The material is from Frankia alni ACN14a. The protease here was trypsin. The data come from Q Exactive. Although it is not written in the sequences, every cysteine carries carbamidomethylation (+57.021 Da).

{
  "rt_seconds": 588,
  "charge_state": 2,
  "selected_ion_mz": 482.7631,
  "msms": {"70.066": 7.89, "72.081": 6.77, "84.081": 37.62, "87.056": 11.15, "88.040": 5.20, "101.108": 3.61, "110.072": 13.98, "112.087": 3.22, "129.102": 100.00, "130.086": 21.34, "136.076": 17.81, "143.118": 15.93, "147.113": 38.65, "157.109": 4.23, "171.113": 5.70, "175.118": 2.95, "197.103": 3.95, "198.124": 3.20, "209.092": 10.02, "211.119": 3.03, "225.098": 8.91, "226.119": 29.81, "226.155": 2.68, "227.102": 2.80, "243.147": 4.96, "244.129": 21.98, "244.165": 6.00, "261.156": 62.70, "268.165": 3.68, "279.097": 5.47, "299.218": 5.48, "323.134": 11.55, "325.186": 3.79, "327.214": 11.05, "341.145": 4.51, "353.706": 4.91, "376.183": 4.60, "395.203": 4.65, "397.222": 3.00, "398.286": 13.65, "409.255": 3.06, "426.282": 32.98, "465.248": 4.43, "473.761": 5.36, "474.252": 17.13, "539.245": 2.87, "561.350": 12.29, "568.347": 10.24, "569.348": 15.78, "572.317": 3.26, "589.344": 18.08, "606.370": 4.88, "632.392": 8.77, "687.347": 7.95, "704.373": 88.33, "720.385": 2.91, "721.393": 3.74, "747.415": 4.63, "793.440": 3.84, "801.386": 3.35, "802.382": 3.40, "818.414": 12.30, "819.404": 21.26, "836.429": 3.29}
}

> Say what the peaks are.
72.081  Imm-V
84.081  Imm-K-NH3
87.056  Imm-N
88.040  Imm-D
101.108  Imm-K
112.087  Imm-R-NH3
129.102  y1-H2O
130.086  y1-NH3
136.076  Imm-Y
143.118  internal-AV-CO
147.113  y1
171.113  internal-AV
211.119  b2-NH3
243.147  y2-H2O
244.129  y2-NH3
261.156  y2
279.097  internal-YD
299.218  a3
327.214  b3
376.183  y3
398.286  a4
409.255  b4-NH3
426.282  b4
473.761  precursor-H2O^2
474.252  precursor-NH3^2
539.245  y4
561.350  a5
572.317  b5-NH3
589.344  b5
687.347  b6-NH3
704.373  b6
801.386  b7-NH3
802.382  b7-NH3 13C
818.414  b7

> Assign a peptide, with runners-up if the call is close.
RAVVYDNK
Confidence: 0.99